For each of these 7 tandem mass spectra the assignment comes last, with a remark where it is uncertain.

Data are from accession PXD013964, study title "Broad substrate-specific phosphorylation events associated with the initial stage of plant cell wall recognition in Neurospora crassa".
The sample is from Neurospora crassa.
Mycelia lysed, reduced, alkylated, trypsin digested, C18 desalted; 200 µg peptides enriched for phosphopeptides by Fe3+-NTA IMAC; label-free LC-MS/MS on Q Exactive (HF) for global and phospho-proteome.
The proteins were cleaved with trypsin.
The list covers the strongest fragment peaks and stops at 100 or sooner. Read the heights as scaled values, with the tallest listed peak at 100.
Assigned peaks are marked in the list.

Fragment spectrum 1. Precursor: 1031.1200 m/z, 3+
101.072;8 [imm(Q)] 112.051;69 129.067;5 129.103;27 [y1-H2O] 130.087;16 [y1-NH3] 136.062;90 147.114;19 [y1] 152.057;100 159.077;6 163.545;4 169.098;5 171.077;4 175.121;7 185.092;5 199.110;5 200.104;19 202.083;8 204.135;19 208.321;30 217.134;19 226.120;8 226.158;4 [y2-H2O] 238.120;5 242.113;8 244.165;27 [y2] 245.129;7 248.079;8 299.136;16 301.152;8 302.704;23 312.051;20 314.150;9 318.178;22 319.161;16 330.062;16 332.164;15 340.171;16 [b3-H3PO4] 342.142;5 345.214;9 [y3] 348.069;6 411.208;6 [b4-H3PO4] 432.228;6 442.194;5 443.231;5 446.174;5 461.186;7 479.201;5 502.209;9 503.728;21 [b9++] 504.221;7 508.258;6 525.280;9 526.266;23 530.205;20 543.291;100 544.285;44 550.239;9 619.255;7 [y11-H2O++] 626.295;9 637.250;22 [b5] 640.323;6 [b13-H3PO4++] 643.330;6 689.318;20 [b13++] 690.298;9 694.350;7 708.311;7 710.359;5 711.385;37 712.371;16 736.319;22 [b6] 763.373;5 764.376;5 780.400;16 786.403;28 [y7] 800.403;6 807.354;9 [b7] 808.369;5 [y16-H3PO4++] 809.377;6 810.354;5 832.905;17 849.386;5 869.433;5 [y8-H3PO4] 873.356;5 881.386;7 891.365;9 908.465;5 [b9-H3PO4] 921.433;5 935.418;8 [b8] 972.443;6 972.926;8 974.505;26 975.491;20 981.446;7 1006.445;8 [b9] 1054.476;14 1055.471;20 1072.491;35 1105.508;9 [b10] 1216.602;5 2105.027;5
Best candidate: RNS[Phospho]AQVAQAVSNASAAQTNSST[Phospho]PTQDTPK picked at isotope +1 (possible, 45%) or RNS[Phospho]AQVAQAVSNASAAQT[Phospho]NSSTPTQDTPK picked at isotope +1 (unlikely, 10%) or RNS[Phospho]AQVAQAVSNASAAQTNS[Phospho]STPTQDTPK picked at isotope +1 (unlikely, 10%) or RNS[Phospho]AQVAQAVSNASAAQTNSS[Phospho]TPTQDTPK picked at isotope +1 (unlikely, 10%)
Protein match: SNF2-family ATP dependent chromatin remodeling factor snf21 (crf3-1, Q7RYI6)

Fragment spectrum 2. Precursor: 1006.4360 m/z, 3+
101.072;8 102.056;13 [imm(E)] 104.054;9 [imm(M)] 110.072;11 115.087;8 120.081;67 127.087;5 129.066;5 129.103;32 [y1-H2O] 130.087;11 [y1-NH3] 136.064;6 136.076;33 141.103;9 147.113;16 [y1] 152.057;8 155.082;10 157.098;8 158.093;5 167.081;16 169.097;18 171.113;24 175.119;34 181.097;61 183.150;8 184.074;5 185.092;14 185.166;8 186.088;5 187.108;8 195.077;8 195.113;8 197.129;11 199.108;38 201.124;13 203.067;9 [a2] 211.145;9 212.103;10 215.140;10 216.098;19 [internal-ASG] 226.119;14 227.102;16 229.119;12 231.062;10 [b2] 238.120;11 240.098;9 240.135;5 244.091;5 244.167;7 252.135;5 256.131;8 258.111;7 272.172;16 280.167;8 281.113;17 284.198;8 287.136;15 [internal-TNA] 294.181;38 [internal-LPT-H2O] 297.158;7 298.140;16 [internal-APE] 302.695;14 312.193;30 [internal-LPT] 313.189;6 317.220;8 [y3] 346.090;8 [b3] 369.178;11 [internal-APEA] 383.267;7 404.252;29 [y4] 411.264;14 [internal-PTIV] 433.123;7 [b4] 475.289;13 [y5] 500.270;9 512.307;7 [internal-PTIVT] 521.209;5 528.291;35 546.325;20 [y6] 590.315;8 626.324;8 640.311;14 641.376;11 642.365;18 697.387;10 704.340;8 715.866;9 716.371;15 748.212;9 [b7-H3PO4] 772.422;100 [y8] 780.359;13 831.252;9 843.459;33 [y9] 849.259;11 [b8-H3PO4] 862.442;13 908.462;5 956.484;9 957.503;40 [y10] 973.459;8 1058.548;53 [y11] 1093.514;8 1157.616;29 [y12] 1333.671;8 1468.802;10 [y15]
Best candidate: DDDSDS[Phospho]MTSSSVELPTIVTNAPEAASGLK (possible, 40%) or DDDSDSMTSSS[Phospho]VELPTIVTNAPEAASGLK (unlikely, 10%) or DDDSDSMTS[Phospho]SSVELPTIVTNAPEAASGLK (unlikely, 10%) or DDDSDSMTSS[Phospho]SVELPTIVTNAPEAASGLK (unlikely, 10%)

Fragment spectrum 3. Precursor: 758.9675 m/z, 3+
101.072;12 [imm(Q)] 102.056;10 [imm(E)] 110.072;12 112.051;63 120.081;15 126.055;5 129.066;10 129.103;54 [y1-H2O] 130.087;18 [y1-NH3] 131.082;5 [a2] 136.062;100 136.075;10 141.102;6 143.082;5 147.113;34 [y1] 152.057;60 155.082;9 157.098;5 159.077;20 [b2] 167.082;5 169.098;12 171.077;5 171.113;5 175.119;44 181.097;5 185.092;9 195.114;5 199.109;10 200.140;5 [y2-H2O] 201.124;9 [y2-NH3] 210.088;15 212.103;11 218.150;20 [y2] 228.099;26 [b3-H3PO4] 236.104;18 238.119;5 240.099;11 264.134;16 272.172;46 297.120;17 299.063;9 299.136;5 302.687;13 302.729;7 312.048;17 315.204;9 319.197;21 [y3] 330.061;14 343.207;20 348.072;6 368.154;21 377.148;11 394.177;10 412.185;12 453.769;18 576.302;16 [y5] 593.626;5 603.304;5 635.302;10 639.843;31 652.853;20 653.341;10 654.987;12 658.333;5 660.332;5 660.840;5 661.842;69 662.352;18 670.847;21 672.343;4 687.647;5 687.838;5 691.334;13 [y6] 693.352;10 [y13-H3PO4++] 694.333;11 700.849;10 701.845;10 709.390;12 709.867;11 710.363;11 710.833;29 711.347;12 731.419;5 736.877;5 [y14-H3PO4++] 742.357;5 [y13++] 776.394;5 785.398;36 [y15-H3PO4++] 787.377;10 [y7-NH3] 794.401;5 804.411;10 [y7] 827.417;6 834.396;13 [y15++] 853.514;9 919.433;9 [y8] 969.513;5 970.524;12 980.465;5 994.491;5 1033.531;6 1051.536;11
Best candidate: TGS[Phospho]TT[Phospho]PSAGRS[Phospho]LDLDQETAK (possible, 60%) or TGS[Phospho]TT[Phospho]PS[Phospho]AGRSLDLDQETAK (unlikely, 10%) or TGST[Phospho]T[Phospho]PSAGRS[Phospho]LDLDQETAK (unlikely, 10%) or TGS[Phospho]T[Phospho]TPSAGRS[Phospho]LDLDQETAK (unlikely, 10%)
Protein match: Polarized growth protein Boi2 (NCU06648, Q7S7I3)

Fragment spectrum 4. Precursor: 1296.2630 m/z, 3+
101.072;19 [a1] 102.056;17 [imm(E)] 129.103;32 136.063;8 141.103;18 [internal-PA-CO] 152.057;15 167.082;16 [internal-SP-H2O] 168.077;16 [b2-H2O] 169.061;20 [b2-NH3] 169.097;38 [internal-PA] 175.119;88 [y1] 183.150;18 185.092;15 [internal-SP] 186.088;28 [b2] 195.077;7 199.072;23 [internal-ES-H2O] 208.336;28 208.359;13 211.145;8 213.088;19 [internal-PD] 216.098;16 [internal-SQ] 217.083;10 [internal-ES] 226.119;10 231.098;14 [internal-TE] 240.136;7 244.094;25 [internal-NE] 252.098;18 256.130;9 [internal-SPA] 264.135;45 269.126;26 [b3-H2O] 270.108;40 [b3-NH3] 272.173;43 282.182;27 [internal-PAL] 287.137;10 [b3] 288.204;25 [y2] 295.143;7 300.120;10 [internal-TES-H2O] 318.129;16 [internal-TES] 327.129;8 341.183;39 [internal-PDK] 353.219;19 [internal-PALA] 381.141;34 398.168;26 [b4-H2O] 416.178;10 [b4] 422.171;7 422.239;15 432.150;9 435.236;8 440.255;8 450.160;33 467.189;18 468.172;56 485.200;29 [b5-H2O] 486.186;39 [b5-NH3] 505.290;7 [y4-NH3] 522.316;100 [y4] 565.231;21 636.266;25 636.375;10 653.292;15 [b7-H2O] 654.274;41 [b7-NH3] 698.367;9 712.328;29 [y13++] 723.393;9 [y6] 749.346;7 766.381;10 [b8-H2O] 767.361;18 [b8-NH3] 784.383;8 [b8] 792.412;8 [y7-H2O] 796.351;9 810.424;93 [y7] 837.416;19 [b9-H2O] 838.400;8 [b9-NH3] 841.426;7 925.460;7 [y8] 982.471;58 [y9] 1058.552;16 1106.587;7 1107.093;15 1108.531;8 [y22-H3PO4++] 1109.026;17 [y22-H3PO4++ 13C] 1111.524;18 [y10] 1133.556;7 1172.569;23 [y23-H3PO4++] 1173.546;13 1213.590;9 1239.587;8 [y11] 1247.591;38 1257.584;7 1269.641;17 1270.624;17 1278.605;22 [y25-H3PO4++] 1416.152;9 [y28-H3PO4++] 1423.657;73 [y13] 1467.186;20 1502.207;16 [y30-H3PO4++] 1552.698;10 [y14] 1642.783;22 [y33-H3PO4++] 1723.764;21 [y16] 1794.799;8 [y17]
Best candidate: QGTESPALATSSTPDKPAS[Phospho]LAAGNEPSQEGDSSNPHIR picked at isotope +2 (confident, 98%)
Modifications: phosphorylation on S19
Formula: C156H251N48O66P
Calculated monoisotopic mass: 3883.7498 Da
Bonds covered: 17 of 37
Protein match: YAG7-like dimerisation domain-containing protein (NCU03399, Q7RY12)

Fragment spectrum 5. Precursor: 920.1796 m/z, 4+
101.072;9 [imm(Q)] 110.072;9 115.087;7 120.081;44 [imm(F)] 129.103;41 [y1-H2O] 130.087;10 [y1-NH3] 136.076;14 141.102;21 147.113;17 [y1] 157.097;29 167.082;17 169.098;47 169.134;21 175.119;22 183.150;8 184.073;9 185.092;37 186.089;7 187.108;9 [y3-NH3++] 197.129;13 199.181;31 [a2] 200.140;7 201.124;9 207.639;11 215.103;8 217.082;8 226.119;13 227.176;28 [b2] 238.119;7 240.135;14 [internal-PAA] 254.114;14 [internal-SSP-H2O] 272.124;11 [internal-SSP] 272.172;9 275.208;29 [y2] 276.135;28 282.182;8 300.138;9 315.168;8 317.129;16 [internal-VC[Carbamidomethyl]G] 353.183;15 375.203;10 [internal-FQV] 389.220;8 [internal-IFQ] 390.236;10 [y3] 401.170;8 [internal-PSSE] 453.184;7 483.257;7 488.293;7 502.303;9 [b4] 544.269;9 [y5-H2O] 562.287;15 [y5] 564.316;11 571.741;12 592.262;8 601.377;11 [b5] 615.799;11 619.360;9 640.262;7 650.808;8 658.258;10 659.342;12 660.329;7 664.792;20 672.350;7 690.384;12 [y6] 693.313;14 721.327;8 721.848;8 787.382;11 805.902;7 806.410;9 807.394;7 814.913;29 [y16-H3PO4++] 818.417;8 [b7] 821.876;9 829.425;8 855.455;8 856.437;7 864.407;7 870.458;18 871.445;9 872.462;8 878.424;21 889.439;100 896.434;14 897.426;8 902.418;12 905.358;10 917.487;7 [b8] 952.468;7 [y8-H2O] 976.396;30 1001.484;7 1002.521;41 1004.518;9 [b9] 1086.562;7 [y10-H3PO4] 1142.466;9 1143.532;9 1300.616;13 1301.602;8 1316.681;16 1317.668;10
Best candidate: LIFQVC[Carbamidomethyl]GVSSPSPSSESSTPAATSDDVS[Phospho]IKGDDKK picked at isotope +1 (unlikely, 35%) or LIFQVC[Carbamidomethyl]GVSSPSPSSESSTPAAT[Phospho]SDDVSIKGDDKK picked at isotope +1 (unlikely, 20%) or LIFQVC[Carbamidomethyl]GVSSPSPSSESSTPAATS[Phospho]DDVSIKGDDKK picked at isotope +1 (unlikely, 20%) or LIFQVC[Carbamidomethyl]GVSSPSPSSESST[Phospho]PAATSDDVSIKGDDKK picked at isotope +1 (unlikely, 5%)

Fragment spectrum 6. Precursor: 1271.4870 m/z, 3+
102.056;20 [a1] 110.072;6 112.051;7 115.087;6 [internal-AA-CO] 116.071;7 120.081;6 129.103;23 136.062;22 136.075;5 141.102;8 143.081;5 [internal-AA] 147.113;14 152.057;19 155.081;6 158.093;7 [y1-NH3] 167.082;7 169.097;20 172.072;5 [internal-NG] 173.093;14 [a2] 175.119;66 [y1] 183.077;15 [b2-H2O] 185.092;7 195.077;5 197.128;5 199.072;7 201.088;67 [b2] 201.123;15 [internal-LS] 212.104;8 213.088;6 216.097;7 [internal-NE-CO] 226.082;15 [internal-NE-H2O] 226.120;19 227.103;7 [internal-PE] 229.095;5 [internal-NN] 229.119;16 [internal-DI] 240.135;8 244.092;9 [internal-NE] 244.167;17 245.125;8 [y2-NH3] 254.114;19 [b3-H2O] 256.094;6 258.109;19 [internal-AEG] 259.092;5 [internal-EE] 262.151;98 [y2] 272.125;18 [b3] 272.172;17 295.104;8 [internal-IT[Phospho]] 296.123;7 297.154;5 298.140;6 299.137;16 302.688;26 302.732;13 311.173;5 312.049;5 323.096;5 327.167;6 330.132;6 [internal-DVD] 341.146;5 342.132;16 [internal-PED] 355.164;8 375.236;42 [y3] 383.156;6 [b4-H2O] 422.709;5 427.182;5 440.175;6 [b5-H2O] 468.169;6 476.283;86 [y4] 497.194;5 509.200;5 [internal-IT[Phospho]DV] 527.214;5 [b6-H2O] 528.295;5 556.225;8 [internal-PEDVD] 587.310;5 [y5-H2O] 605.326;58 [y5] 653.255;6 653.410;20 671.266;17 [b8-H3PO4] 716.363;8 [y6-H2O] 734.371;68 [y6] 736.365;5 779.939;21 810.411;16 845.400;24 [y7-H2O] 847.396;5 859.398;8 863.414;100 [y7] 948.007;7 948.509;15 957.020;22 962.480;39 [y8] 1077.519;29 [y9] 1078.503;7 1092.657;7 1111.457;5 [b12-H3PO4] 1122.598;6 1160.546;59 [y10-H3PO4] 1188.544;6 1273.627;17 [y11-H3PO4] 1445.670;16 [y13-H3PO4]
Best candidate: EAAEGSGS[Phospho]PEDVDNDNENENNGDIT[Phospho]DVEEETLSR picked at isotope +2 (likely, 75%) or EAAEGS[Phospho]GSPEDVDNDNENENNGDIT[Phospho]DVEEETLSR picked at isotope +2 (unlikely, 10%)
Protein match: HMG box domain-containing protein (NCU07568, Q7S1Y5)

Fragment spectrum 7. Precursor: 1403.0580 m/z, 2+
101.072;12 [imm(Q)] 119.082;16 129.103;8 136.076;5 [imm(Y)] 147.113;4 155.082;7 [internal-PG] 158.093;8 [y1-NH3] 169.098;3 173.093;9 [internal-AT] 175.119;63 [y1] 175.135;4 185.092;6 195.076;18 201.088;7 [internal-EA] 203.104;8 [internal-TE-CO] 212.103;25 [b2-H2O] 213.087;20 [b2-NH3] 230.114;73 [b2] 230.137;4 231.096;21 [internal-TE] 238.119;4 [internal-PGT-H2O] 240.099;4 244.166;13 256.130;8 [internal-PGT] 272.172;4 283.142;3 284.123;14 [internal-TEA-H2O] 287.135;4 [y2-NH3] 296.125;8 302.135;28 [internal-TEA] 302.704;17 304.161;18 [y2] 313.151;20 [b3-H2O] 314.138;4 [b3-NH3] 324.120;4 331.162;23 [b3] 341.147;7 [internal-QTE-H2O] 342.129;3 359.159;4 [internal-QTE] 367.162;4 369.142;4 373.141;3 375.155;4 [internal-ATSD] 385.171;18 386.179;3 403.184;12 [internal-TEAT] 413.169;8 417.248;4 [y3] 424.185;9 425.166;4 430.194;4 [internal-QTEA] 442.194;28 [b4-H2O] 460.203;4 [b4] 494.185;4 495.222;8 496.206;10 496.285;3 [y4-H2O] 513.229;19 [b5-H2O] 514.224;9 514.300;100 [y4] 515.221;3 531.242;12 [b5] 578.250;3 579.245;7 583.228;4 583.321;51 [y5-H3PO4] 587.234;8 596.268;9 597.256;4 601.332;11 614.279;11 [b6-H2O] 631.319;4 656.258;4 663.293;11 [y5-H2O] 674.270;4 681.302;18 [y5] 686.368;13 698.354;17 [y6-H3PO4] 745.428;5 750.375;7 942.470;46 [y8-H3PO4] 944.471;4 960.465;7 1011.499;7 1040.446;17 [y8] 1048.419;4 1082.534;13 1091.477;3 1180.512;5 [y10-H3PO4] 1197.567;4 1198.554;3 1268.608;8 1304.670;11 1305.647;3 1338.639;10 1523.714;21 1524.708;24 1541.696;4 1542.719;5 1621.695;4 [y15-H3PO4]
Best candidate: TQTEATSDSYPGTADAS[Phospho]PFDS[Phospho]PLER picked at isotope +2 (probable, 95%)
Modifications: phosphorylation on S17 and phosphorylation on S21
Formula: C111H169N29O52P2
Calculated monoisotopic mass: 2802.0947 Da
Bonds covered: 10 of 24
Protein match: Delta-12 fatty acid desaturase (ods, Q7S463)